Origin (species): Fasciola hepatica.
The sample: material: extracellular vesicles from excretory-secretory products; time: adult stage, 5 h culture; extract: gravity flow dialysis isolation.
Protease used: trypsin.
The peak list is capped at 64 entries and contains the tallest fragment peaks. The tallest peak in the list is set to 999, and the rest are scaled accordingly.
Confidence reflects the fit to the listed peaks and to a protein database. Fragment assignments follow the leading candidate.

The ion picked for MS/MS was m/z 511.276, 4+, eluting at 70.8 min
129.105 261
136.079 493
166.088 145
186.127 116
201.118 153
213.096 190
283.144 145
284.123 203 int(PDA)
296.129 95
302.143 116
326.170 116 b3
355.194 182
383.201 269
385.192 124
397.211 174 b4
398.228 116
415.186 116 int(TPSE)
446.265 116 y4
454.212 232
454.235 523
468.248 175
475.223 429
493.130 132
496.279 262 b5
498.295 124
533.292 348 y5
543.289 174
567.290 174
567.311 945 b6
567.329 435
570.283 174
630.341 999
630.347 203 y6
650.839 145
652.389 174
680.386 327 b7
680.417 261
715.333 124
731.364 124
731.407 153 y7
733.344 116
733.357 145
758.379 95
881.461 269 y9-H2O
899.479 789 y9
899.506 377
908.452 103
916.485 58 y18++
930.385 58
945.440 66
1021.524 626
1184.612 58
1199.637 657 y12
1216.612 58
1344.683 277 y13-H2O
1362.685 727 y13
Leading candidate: IPDAVALYDGKPATPSEVAK (high)
Mods: none; Monoisotopic mass: 2041.0732 Da; Explained intensity: 40%; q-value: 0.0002; Protein's organism: Fasciola hepatica; Neutral mass: 2041.075 Da; Order not shown by the fragments: I1-P2, D9-K11, P12-A13, E17-K20